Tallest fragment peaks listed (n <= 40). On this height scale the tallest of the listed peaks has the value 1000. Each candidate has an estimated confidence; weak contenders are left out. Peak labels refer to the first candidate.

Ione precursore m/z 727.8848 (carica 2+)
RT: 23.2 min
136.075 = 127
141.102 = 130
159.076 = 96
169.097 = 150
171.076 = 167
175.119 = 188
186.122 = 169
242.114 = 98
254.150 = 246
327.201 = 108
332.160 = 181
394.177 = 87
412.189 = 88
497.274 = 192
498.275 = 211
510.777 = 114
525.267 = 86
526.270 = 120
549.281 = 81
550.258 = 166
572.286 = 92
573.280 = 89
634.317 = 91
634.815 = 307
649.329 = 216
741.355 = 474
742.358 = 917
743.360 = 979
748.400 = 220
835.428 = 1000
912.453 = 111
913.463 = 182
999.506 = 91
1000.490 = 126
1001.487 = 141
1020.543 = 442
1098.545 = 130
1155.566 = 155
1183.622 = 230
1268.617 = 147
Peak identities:
835.428	y(8)
1020.543	y(9)
254.150	b(3)-H2O
1183.622	y(10)
748.400	y(7)
649.329	y(6)
175.119	y(1)
332.160	y(3)-NH3
550.258	y(5)
136.075	immonium Y
510.777	y(9)^2
159.076	b(2)
Peptide: ASLYK(cam)SVVSNSSR
Confidence: 0.90
Mods: carbamidomethylation on K5
Molecular formula: C61H103N19O22
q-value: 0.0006
From protein: Flavin-containing monooxygenase 1 (Fmo1, P50285)
Residues the ladder does not order: A1-S2, S9-S12

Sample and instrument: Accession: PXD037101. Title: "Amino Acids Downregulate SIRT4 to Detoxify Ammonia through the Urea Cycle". The sample derives from Mus musculus. The study asks how amino acids regulate ammonia removal and shows that SIRT4 removes lysine carbamylation from ornithine transcarbamylase (OTC K307) to inactivate it. These two runs are carbamyl-lysine-enriched peptide analyses of mouse liver, used to screen for carbamylated proteins. Experimental condition: material: liver; extract: carbamyl-lysine peptide immunoenrichment. The proteins underwent trypsin digestion. Measured on Orbitrap Fusion Lumos (HCD).